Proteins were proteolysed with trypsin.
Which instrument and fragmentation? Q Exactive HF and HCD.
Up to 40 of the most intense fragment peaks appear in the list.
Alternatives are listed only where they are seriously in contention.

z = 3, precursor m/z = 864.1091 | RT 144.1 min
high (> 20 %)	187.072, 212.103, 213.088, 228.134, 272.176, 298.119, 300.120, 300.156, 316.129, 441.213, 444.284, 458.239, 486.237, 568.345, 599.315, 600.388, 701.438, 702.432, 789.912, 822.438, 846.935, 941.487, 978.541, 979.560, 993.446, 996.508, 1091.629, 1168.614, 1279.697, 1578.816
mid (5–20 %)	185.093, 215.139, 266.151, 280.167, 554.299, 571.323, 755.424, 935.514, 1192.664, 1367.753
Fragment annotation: {"PDS internal": 300.120, "b3": 300.156, "y4": 444.284, "a4": 458.239, "b4": 486.237, "a5": 571.323, "b5": 599.315, "b6": 755.424, "y7": 822.438, "y8": 935.514, "b7": 941.487, "y17^2": 996.508, "b9": 1168.614}
Sequences that fit: {"GLEWIRE(+57.02)INPDSSTINYTPSLK": 0.40, "something unlisted": 0.60}